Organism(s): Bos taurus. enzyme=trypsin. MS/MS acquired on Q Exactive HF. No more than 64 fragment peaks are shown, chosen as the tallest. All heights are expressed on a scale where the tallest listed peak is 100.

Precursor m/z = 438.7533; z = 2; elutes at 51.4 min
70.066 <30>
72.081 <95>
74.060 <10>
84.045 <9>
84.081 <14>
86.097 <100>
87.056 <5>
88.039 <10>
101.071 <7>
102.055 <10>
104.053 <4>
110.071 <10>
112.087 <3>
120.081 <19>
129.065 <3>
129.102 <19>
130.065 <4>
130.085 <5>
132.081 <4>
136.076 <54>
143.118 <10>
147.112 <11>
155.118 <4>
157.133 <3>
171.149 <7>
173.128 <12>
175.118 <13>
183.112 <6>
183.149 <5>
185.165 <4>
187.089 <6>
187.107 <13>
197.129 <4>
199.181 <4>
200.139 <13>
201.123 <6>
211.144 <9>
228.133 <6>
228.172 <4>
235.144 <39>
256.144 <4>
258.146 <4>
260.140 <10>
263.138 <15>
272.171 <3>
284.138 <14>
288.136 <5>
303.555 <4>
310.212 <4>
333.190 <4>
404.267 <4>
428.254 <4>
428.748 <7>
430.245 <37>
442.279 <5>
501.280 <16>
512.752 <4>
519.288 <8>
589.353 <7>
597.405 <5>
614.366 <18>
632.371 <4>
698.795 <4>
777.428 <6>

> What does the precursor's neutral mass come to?
875.492 Da, i.e. (m/z − 1.00728) × 2.

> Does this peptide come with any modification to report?
The answer is no.

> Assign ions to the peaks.
70.066 imm. P, 72.081 imm. V, 84.081 imm. K-NH3, 86.097 imm. L/I, 129.102 y1-H2O, 130.085 y1-NH3, 136.076 imm. Y, 147.112 y1, 235.144 a2, 256.144 int(PW-CO), 263.138 b2, 284.138 int(PW), 333.190 y2, 430.245 y3, 501.280 y4, 614.366 y5, 777.428 y6

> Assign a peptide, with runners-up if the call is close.
VYLAPWK (confidence 0.99)

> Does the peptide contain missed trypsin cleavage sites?
Missed sites: 0.

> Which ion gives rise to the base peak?
m/z 86.097 is imm. L/I: the immonium ion of leucine or isoleucine.

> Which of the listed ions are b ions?
b2.

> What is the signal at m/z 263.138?
Peak m/z 263.138 -> b2: the first 2 residues (VY), charge 1+.